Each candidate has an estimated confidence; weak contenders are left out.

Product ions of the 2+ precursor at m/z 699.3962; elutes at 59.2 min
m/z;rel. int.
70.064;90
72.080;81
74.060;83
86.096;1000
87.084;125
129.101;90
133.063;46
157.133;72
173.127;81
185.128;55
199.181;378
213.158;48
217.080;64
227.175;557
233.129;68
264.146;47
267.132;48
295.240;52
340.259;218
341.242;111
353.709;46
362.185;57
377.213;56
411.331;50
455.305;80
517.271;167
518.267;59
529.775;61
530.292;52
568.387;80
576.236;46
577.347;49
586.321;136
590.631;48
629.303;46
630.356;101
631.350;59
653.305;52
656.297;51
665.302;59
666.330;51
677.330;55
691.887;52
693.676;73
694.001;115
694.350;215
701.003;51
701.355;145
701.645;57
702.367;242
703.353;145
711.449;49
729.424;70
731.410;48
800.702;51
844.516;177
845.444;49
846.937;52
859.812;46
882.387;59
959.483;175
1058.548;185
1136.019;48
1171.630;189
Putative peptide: ILIVDDVIDNIR
Match probability: 0.90
Chemical formula: C62H108N16O20
Backbone bonds with an ion: 6 of 11
Protein match: Response regulator receiver modulated metal dependent phosphohydrolase (MEALZ_2390, G4SVL2)
Observed mass: 1396.778 Da
Order not fixed by the main ion series: D9-R12
Marked peaks:
| m/z | ion |
|---|---|
| 86.096 | imm. L/I |
| 227.175 | b2 |
| 199.181 | a2 |
| 340.259 | b3 |
| 1171.630 | y10 |
| 1058.548 | y9 |
| 959.483 | y8 |
| 517.271 | y4 |
| 586.321 | y10²⁺ |
| 630.356 | y5 |
| 72.080 | imm. V |
| 729.424 | y6 |
| 529.775 | y9²⁺ |
| 213.158 | IV internal |

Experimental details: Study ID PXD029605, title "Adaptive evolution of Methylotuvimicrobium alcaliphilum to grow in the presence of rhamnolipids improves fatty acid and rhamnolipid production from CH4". Derived from Methylotuvimicrobium alcaliphilum 20Z. Experimental condition: material: cells; medium: Pi medium with methane. The digesting enzyme was trypsin. For these measurements the instrument was 6550 iFunnel Q-TOF LC/MS.